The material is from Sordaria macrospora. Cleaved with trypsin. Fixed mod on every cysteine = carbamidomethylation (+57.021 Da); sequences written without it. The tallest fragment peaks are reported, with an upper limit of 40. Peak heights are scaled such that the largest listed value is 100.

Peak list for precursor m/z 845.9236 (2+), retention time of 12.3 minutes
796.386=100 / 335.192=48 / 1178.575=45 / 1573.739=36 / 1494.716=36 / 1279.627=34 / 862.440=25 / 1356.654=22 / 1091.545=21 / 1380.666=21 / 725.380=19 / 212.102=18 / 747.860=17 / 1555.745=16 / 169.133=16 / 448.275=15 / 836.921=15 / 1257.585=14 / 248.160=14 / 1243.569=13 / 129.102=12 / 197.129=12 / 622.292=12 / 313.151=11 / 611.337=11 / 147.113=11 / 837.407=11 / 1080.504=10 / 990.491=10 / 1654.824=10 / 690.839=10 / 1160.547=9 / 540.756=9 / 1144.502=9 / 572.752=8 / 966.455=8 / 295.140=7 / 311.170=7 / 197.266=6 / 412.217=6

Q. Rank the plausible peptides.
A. VPNTTSTQHNYISTK
Confidence: confident, 99%

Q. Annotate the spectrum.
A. [(129.102, "y1-H2O"), (147.113, "y1"), (169.133, "a2"), (197.129, "b2"), (212.102, "int PN"), (248.160, "y2"), (295.140, "int PNT-H2O"), (311.170, "b3"), (313.151, "int PNT"), (335.192, "y3"), (412.217, "b4"), (448.275, "y4"), (540.756, "b10++"), (611.337, "y5"), (622.292, "b11++"), (690.839, "y12++"), (725.380, "y6"), (747.860, "y13++"), (796.386, "y14++"), (836.921, "precursor-H2O++"), (837.407, "precursor-NH3++"), (862.440, "y7"), (966.455, "b9"), (990.491, "y8"), (1080.504, "b10"), (1091.545, "y9"), (1178.575, "y10"), (1243.569, "b11"), (1279.627, "y11"), (1356.654, "b12"), (1380.666, "y12"), (1494.716, "y13")]

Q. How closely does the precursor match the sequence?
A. The calculated m/z equals 845.9234; accordingly, the error equals +0.3 ppm.